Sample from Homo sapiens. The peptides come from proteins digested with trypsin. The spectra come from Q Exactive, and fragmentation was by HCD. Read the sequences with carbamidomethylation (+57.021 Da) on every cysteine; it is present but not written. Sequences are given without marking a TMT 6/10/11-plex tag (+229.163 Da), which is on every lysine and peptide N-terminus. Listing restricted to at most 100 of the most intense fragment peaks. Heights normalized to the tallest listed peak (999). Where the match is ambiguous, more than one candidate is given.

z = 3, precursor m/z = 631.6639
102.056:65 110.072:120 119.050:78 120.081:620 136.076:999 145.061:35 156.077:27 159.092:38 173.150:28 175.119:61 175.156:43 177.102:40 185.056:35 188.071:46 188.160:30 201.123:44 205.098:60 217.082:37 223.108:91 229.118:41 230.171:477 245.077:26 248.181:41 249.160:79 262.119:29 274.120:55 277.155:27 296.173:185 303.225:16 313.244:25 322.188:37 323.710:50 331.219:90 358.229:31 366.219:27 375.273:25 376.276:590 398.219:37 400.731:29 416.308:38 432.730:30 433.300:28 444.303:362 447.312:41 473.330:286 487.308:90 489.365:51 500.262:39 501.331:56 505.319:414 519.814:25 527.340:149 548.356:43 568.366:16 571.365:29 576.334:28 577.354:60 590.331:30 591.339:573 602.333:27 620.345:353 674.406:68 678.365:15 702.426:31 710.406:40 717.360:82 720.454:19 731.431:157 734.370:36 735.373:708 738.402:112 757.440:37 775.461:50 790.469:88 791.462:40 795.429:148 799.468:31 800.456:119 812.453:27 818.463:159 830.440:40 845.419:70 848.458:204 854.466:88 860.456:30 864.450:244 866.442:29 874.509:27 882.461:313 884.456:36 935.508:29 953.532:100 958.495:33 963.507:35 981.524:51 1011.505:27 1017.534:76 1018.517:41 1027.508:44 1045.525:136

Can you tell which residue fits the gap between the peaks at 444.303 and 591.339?
A gap of 147.036 fits methionine (M) with oxidation, residue mass 147.035.

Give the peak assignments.
102.06  E immonium
120.08  F immonium
136.08  Y immonium
145.06  int(GS)
177.10  int(FG-CO)
201.12  int(LD-CO)
205.10  int(FG)
217.08  int(DE-CO)
229.12  int(LD)
230.17  intact tag
245.08  int(DE)
249.16  int(YL-CO)
277.16  int(YL)
303.23  a1
331.22  b1
376.28  y1
416.31  a2
444.30  b2
487.31  y2-H2O
505.32  y2
527.34  b3-CH4SO
591.34  b3
602.33  y3-H2O
620.35  y3
674.41  b4-CH4SO
717.36  y4-H2O
731.43  b5-CH4SO
735.37  y4
738.40  b4
795.43  b5
818.46  b6-CH4SO
830.44  y5-H2O
848.46  y5
854.47  a6
864.45  b6-H2O
882.46  b6
981.52  b7-CH4SO
1017.53  a7
1027.51  b7-H2O
1045.53  b7

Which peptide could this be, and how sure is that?
TLM(+15.99)FGSYLDDEK
Probability: 99%
Alternative assignments: none close

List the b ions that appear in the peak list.
b1, b2, b3, b4, b5, b6 and b7.

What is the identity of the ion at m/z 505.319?
The identity of the m/z 505.319 peak is y2: the last 2 residues (EK), charge 1+.

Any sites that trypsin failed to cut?
There are none.

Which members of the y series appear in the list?
y1, y2, y3, y4 and y5.